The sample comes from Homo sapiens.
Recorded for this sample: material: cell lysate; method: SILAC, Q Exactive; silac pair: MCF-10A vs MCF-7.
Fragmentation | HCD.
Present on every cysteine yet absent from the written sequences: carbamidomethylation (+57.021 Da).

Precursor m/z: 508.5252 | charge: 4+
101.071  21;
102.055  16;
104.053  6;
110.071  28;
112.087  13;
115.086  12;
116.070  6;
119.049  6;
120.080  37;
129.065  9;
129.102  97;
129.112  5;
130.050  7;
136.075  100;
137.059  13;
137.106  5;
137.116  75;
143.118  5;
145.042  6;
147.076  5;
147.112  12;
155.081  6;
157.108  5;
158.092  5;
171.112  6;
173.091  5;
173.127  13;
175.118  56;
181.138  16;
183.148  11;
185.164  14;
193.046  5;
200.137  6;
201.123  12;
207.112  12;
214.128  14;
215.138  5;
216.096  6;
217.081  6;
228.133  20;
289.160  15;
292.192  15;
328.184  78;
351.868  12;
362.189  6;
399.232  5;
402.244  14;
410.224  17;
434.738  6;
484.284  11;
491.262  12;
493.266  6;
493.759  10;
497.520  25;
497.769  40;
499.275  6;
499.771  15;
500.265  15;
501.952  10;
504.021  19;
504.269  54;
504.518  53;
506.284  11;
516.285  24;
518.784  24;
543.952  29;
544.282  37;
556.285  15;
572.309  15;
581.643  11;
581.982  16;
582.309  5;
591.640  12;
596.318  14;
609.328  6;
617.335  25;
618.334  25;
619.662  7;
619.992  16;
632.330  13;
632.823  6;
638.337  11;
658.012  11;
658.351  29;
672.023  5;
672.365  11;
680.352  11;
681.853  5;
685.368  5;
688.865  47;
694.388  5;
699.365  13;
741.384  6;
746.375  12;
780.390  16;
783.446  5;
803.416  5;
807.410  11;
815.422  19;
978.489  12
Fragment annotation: y1 (175.118), y2 (289.160), y3 (402.244), y4 (516.285), y5 (617.335), y6 (780.390), y8 (978.489), y10++ (632.330), y11++ (688.865), y12++ (746.375), b2++ (157.108), b3++ (214.128), b5++ (328.184), b8+++ (351.868), b13++ (815.422), b13+++ (543.952), b14+++ (581.643), b15+++ (619.662), y1-NH3 (158.092), y11-NH3++ (680.352), b3-NH3 (410.224), b5-NH3 (638.337), b8-NH3++ (518.784), b11-NH3++ (699.365), a1 (129.112), prec-H2O++++ (504.021), prec-NH3++++ (504.269), internal IER (399.232), immonium E (102.055), immonium R-NH3 (112.087), immonium Y (136.075), prec-NH3++++ iso1 (504.518), b13+++ iso1 (544.282), b14+++ iso1 (581.982)
Peptide: RRNLDIERPTYTNLNR [0.99]
PTMs: none | Calculated monoisotopic mass: 2030.0770 Da | Mass error: -2.6 ppm | Measured neutral mass: 2030.072 Da